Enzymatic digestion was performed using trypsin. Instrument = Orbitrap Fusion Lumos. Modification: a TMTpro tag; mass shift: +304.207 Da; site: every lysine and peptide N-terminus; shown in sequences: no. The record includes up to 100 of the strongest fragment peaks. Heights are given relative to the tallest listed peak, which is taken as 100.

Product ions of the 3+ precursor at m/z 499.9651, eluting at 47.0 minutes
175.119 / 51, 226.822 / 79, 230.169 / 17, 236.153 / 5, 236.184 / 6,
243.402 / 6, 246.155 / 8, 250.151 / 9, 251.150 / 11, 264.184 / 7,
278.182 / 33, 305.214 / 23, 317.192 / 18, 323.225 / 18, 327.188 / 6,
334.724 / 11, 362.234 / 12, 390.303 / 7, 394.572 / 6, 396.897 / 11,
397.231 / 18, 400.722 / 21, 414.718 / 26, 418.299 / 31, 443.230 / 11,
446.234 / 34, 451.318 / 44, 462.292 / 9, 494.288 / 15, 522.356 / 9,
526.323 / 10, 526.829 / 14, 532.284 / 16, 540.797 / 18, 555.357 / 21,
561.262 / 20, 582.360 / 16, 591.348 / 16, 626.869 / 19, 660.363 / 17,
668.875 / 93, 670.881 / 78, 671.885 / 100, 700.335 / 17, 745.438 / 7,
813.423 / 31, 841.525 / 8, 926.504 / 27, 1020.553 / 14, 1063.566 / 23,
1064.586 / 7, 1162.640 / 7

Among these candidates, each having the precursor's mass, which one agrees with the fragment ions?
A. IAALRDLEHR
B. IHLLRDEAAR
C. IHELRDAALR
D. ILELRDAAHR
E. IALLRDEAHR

B = IHLLRDEAAR. Per candidate, the matched b and y ions number 3 for A, 13 for B, 5 for C, 3 for D and 3 for E.

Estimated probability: 0.99
Ion assignments:
175.12	y1
246.16	y2
278.18	b2^2
305.21	tag ion
317.19	y3
334.72	b3^2
390.30	a1
418.30	b1
446.23	y4
494.29	precursor-17^3
526.83	b6^2
532.28	y9-17^2
540.80	y9^2
555.36	b2
561.26	y5
591.35	b7^2
626.87	b8^2
700.34	y6-17
813.42	y7-17
926.50	y8-17
1063.57	y9-17